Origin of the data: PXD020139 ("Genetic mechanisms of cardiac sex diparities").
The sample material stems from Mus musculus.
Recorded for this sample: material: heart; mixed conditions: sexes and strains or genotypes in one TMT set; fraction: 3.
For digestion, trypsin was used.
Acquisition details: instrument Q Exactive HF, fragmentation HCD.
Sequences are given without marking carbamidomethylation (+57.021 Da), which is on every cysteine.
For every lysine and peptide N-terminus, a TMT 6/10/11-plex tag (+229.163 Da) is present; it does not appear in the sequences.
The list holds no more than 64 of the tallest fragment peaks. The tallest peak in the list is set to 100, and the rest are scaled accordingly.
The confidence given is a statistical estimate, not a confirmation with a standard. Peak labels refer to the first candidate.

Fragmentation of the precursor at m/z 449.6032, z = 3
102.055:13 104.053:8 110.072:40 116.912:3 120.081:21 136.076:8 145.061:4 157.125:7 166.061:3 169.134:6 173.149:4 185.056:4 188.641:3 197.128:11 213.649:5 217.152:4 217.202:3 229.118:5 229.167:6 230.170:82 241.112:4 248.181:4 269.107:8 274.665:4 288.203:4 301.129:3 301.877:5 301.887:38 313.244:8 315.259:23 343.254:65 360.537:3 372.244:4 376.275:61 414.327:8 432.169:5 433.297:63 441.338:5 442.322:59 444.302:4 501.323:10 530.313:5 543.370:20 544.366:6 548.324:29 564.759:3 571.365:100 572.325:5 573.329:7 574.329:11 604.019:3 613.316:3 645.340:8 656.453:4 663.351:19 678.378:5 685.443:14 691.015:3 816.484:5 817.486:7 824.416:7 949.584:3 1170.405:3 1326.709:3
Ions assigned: 376.28 [y1 +K]; 188.64 [y1++]; 433.30 [y2 +G]; 217.15 [y2++]; 548.32 [y3 +D]; 274.67 [y3++]; 343.25 [b1 +I]; 530.31 [y3-H2O]; 315.26 [a1]; 110.07 [imm H]; 136.08 [imm Y]; 230.17 [intact tag]
Proposed peptide: IYHRDGK (70%)
Likely interfering peptide: LTGAIMHYGNMK (4+), giving 444.30 [b2]; 501.32 [b3]; 678.38 [y4]; 685.44 [b5]; 816.48 [b6]